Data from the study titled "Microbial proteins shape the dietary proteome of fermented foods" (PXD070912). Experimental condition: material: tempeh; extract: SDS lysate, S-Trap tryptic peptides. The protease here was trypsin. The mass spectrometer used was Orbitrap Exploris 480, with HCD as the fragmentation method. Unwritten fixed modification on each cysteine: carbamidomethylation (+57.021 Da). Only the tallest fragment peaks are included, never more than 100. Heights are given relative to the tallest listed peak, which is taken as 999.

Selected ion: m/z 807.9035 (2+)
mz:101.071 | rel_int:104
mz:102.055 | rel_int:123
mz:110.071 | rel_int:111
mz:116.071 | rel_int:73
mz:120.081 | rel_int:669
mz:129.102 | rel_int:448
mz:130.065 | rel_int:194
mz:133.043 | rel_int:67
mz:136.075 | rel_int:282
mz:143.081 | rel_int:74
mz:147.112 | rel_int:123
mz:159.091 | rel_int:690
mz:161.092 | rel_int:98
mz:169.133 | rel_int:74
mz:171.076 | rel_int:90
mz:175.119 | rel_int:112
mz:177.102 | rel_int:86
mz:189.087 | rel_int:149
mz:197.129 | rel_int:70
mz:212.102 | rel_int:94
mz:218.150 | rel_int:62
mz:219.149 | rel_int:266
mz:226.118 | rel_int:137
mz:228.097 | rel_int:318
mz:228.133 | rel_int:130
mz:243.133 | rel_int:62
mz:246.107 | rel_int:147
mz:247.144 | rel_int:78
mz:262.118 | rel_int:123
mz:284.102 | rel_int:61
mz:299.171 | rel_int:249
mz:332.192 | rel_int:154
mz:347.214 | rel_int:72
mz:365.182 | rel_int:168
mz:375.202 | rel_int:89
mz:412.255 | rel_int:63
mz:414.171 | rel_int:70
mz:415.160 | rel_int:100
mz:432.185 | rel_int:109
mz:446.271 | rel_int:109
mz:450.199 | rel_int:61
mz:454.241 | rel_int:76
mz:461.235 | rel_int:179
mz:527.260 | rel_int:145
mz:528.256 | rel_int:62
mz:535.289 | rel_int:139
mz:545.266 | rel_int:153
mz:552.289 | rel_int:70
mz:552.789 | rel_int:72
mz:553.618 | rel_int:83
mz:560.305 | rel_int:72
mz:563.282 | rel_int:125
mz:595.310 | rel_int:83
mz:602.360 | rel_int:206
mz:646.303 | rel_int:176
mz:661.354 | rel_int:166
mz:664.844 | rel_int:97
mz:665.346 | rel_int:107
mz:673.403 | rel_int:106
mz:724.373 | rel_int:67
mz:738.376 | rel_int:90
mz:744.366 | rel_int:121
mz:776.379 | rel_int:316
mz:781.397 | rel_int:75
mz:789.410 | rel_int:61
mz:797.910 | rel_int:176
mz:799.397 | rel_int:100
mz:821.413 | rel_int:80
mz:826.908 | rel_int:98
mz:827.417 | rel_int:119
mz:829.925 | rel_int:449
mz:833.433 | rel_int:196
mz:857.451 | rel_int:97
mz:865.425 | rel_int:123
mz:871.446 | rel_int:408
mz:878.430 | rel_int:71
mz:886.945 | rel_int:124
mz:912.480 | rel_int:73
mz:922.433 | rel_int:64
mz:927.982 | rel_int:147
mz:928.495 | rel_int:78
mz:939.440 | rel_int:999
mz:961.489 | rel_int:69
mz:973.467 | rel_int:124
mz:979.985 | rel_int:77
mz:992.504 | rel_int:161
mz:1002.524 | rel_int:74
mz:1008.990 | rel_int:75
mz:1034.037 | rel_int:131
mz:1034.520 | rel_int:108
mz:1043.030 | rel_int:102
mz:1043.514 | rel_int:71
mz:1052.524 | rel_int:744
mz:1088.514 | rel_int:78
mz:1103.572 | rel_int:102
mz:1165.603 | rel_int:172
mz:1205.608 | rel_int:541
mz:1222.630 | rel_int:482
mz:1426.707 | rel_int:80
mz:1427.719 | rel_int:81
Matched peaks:
147.112	y1 +K
218.150	y2 +A
332.192	y3 +N
461.235	y4 +E
560.305	y5 +V
661.354	y6 +T
776.379	y7 +D
939.440	y8 +Y
1052.524	y9 +I
1165.603	y10 +L
1222.630	y11 +G
1426.707	y13 +GF
189.087	b2 +ST
246.107	b3 +G
450.199	b5 +FG
563.282	b6 +L
129.102	y1-H2O
1034.520	y9-H2O
1205.608	y11-NH3
171.076	b2-H2O
228.097	b3-H2O
432.185	b5-H2O
545.266	b6-H2O
821.413	b8-H2O
161.092	a2
535.289	a6
799.397	prec-NH3^2
262.118	internal GFG
375.202	internal GFGL
102.055	imm. E
120.081	imm. F
136.075	imm. Y
1427.719	y13 isotope
Hits: {"STGFGLIYDTVENAK": "almost certain, 99%"}
Mods: none
Elemental formula: C72H111N17O25
Monoisotopic mass: 1613.7937 Da
Precursor error: -0.8 ppm
Intensity explained: 48%
Backbone bonds with an ion: 13 of 14